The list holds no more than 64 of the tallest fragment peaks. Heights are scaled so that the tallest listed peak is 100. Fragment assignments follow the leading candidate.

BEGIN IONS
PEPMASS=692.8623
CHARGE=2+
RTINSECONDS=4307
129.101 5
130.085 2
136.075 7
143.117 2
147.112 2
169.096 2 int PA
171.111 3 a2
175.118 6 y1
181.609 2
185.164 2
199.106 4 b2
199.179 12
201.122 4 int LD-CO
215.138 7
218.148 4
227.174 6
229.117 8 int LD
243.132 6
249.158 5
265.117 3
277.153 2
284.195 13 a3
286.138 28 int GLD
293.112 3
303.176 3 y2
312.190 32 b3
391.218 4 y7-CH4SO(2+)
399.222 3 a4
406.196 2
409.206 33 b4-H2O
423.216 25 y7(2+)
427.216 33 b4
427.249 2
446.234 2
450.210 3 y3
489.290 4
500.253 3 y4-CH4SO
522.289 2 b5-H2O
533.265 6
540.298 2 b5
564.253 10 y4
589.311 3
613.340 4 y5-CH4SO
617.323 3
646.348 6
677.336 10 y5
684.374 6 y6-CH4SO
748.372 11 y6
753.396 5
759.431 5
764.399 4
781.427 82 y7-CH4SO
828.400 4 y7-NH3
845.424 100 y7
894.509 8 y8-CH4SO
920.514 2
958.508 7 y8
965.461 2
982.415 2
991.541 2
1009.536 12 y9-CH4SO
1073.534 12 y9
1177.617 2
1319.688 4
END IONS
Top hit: (fo)-IGLDLPALNM(ox)QR
Posterior probability: 85%
Modifications: formylation on the N-terminus and oxidation on M10
Chemical formula: C59H101N17O19S
Theoretical neutral mass: 1383.7180 Da
Error: -5.8 ppm
Bonds covered: 10 of 11
Protein match: Myeloperoxidase (Mpo, P11247)
Neutral mass: 1383.710 Da

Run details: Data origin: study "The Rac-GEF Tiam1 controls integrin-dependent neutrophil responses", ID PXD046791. The biological source of the sample is Mus musculus. Experimental condition: material: neutrophils; treatment: fMLP; bait GST-Rac1-G15A; extract: GST-Rac1-G15A pull-down, high-pH reversed-phase fractions. Enzymatic digestion was performed using trypsin. Note that the data were acquired on Orbitrap Fusion Lumos with HCD fragmentation.